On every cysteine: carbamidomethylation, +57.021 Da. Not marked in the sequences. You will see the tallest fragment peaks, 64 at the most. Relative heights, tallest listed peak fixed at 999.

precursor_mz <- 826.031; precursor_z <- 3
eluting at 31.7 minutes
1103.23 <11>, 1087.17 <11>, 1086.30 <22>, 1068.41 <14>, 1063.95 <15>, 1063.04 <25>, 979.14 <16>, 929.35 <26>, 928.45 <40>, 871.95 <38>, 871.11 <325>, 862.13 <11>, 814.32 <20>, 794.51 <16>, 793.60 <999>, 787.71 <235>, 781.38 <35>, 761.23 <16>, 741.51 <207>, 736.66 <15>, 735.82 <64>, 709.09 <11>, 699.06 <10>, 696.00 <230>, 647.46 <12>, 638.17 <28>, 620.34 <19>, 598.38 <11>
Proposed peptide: SS(+79.97)PPATDPGPVPSS(+79.97)PSQEPPTKR
How sure: toss-up, 45%
Other possibilities: SS(+79.97)PPATDPGPVPS(+79.97)SPSQEPPTKR (long shot, 15%); SS(+79.97)PPATDPGPVPSSPS(+79.97)QEPPTKR (long shot, 10%); S(+79.97)SPPATDPGPVPSS(+79.97)PSQEPPTKR (long shot, 10%)
Peak identities, taking the likeliest candidate:
1103.23 <11> "unassigned", 1087.17 <11> "b11 M+1", 1086.30 <22> "b11", 1068.41 <14> "unassigned", 1063.95 <15> "unassigned", 1063.04 <25> "unassigned", 979.14 <16> "unassigned", 929.35 <26> "unassigned", 928.45 <40> "y17^2", 871.95 <38> "unassigned", 871.11 <325> "y16^2", 862.13 <11> "unassigned", 814.32 <20> "unassigned", 794.51 <16> "unassigned", 793.60 <999> "prec-H3PO4^3", 787.71 <235> "unassigned", 781.38 <35> "unassigned", 761.23 <16> "unassigned", 741.51 <207> "y21^3", 736.66 <15> "unassigned", 735.82 <64> "unassigned", 709.09 <11> "unassigned", 699.06 <10> "unassigned", 696.00 <230> "y12^2", 647.46 <12> "unassigned", 638.17 <28> "unassigned", 620.34 <19> "unassigned", 598.38 <11> "unassigned"

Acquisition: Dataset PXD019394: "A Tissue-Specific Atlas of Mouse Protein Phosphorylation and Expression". The sample originates from Mus musculus. Recorded for this sample: run type: fraction series; material: testis; extract: phosphopeptides, SCX-IMAC enrichment; fraction: 5. Protease: trypsin. Fragment spectra were generated by CID and measured on LTQ Orbitrap. MS2 resolution: low (0.5 m/z tolerance).